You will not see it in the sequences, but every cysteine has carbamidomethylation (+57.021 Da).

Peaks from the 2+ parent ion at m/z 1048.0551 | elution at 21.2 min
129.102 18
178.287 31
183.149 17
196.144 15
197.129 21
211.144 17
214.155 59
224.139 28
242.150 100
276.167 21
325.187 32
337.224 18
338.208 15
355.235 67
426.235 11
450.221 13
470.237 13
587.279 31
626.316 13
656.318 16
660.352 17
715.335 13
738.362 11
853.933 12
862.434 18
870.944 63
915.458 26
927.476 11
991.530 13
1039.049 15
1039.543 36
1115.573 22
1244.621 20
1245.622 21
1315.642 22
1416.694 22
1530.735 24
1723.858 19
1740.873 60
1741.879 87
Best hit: QLIPLNTAESLSLQHSESK
Confidence: 99%
Mods: none
Formula: C90H151N25O32
Matched intensity: 84%
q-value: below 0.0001
Species: Mus musculus
Order not shown by the fragments: Q1-L2, P4-L5, S10-L11, S12-L13, S16-K19
Peak annotations:
242.15  b2
1741.88  y16+i
355.24  b3
870.94  y16^2
1740.87  y16
214.16  a2
1039.54  precursor-17^2
325.19  int(PLN)
587.28  y5
224.14  b2-18
915.46  y8
1530.74  y14
1115.57  y10
1315.64  y12
1416.69  y13
1245.62  y11+i
1244.62  y11
1723.86  y16-17
129.10  y1-18
337.22  b3-18
862.43  y16-17^2
183.15  int(IP-28)
211.14  int(IP)
338.21  b3-17
1039.05  precursor-18^2
626.32  int(PLNTAE)
715.34  y6
450.22  y4
927.48  y17^2
426.24  int(PLNT)

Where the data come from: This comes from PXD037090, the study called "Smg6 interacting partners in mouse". Organism(s): Mus musculus. The sample: material: chromatoid body from testis; genotype: control (Smg6 floxed, Ngn3-Cre negative); extract: DDX4 immunoprecipitation (chromatoid body isolation). Proteins were cut into peptides with trypsin. The peptide ions were fragmented by HCD; the mass spectrometer was LTQ Orbitrap Elite.